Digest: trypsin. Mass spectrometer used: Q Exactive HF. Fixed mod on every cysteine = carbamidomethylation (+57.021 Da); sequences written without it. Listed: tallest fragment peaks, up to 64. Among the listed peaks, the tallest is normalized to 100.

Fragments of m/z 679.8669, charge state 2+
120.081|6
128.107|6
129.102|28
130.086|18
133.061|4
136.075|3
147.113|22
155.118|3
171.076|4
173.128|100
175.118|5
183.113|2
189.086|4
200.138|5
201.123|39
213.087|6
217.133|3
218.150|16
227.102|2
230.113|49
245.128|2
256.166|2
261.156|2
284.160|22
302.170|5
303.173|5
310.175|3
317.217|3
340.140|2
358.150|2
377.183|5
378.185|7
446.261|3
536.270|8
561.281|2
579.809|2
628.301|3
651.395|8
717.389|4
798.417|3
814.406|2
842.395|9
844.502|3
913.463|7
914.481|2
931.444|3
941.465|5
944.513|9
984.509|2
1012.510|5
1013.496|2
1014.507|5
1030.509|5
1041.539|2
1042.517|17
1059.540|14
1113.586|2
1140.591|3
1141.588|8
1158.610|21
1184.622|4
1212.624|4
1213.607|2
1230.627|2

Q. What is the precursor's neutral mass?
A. 1357.719 Da = 2 × (m/z − 1.00728).

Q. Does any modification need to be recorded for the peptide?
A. No modifications to list.

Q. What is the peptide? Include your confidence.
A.
1. TVVDNIRDEVAK | secure

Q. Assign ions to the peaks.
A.
129.102	y1-H2O
130.086	y1-NH3
147.113	y1
173.128	a2
183.113	b2-H2O
200.138	y2-H2O
201.123	b2
218.150	y2
317.217	y3
446.261	y4
561.281	y5
579.809	y10 2+
717.389	y6
913.463	b8
944.513	y8
1041.539	y9-H2O
1042.517	b9
1059.540	y9
1113.586	a10
1140.591	y10-H2O
1141.588	b10
1158.610	y10
1184.622	a11
1212.624	b11

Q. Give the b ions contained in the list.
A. b2, b8, b9, b10 and b11.